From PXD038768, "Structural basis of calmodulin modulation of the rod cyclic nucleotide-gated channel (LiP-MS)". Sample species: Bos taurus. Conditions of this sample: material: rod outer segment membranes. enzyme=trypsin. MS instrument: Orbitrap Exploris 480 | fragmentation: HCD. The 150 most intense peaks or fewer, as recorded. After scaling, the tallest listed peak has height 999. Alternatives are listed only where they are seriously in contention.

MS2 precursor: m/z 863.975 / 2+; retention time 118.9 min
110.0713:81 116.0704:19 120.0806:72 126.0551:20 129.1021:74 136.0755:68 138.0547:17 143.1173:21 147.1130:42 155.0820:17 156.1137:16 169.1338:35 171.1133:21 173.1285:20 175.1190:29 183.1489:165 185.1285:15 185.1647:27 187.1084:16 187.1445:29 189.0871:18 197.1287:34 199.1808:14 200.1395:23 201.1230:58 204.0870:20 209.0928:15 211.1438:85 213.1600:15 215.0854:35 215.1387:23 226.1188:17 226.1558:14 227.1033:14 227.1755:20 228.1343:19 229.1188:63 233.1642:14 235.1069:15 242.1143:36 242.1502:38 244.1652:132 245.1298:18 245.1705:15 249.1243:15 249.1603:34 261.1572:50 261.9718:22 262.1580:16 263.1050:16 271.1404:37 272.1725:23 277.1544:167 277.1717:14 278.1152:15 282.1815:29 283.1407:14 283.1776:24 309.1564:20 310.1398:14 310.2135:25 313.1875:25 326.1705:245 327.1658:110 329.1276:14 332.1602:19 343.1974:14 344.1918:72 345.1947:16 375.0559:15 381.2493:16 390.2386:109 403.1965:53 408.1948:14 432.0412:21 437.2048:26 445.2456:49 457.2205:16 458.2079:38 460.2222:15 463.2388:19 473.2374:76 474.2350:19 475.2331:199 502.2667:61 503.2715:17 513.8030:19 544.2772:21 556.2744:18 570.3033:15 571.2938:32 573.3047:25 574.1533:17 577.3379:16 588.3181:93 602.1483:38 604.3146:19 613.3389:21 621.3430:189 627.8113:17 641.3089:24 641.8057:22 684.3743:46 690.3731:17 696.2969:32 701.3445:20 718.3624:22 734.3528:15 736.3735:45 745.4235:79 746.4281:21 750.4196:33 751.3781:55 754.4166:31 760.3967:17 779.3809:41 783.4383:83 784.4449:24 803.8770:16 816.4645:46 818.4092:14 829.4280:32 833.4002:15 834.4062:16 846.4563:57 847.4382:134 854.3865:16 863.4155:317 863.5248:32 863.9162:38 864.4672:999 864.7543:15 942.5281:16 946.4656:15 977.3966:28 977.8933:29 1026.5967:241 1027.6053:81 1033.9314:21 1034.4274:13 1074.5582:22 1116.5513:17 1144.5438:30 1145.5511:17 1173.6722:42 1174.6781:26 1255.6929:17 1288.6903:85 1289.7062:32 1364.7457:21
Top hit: VEPIDFPLAPAYAVPK, probability 99%
Monoisotopic mass: 1725.9342 Da | Explained intensity: 25% | Backbone bonds with an ion: 10 of 15 | Protein match: Acetyl-CoA acetyltransferase, mitochondrial (ACAT1, Q29RZ0) | Termini: one end was not made by the enzyme | Residues the ladder does not order: V1-E2, P7-L8, P10-A11, Y12-V14
Labelled peaks: 147.11 y1 | 244.17 y2 | 577.34 y5 | 745.42 y7 | 816.46 y8 | 1026.60 y10 | 513.80 y10^2 | 1173.67 y11 | 1288.69 y12 | 229.12 b2 | 326.17 b3 | 701.34 b6 | 129.10 y1-H2O | 226.16 y2-H2O | 201.12 a2 | 282.18 internal PLA | 332.16 internal PAY | 403.20 internal APAY | 473.24 internal PIDF | 502.27 internal PAYAV | 613.34 internal PLAPAY | 120.08 Imm-F | 136.08 Imm-Y | 245.17 y2+i | 503.27 internal PAYAV+i | 746.43 y7+i | 1027.61 y10+i | 1174.68 y11+i